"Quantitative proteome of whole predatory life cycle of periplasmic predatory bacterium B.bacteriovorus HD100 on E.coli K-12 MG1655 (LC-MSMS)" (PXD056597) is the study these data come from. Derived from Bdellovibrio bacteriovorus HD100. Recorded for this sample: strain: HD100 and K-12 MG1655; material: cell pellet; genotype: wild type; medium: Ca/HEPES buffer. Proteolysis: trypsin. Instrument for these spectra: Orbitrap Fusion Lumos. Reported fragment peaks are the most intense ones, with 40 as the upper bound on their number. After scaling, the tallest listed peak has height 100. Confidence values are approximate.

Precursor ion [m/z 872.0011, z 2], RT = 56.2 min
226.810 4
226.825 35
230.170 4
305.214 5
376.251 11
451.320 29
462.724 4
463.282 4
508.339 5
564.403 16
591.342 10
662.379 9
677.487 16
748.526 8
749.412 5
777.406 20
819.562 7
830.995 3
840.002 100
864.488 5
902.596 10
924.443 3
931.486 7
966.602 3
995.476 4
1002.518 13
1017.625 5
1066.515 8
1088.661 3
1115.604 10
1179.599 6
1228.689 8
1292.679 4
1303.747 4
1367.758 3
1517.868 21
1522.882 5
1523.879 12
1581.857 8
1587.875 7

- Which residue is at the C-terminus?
  K = lysine.

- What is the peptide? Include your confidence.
  1) (+304.21)-ASQADM(+15.99)AALIK(+304.21): 0.99

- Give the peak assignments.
  y1 (451.320), y2 (564.403), y3 (677.487), y4 (748.526), y5 (819.562), y6 (966.602), y10 (1367.758), b1 (376.251), b2 (463.282), b3 (591.342), b4 (662.379), b5 (777.406), b6 (924.443), b7 (995.476), b8 (1066.515), b9 (1179.599), b10 (1292.679), y6-64 (902.596), y7-64 (1017.625), y8-64 (1088.661), y10-64 (1303.747), b7-64 (931.486), b8-64 (1002.518), b9-64 (1115.604), b10-64 (1228.689), a5 (749.412), precursor-64(2+) (840.002), intact tag (305.214)

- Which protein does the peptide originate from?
  Molybdopterin oxidoreductase, iron-sulfur binding subunit (hmoA, Q6MML9), residues 417 to 427.

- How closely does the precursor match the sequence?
  The expected m/z is 872.0020, making the error -1.0 ppm.

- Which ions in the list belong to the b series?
  b1, b2, b3, b4, b5, b6, b7, b8, b9 and b10.

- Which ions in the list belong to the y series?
  y1, y2, y3, y4, y5, y6 and y10.